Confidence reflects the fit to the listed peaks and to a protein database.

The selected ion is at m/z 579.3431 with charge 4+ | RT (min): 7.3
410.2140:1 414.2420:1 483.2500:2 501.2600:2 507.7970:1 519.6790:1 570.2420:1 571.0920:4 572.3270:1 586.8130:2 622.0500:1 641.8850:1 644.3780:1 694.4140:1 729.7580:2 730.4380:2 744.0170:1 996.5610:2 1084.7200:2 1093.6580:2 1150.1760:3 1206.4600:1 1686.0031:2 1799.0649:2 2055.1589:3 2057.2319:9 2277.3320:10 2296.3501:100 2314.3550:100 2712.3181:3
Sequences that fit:
#1 EKKDKEKKEIKKERKELK: 90%
Modified residues: none; Elemental formula: C101H184N30O31; Monoisotopic mass: 2313.3744 Da; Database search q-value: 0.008; Neutral mass: 2313.343 Da
Identified fragments: [(2314.3550, "parent"), (2057.2319, "y16"), (2055.1589, "b16"), (501.2600, "b4"), (996.5610, "b8-H2O"), (1686.0031, "y13"), (483.2500, "b4-H2O"), (519.6790, "y12 3+"), (572.3270, "b9 2+"), (507.7970, "b8 2+"), (641.8850, "y10-H2O 2+")]

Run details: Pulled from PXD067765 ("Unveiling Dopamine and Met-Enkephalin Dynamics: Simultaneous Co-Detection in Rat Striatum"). Material from Rattus norvegicus was analysed. Sample details: material: striatal slice releasate; extract: C18 microbead capture. The peptides under study were measured in the absence of a protease digestion step. Spectra from timsTOF Pro 2.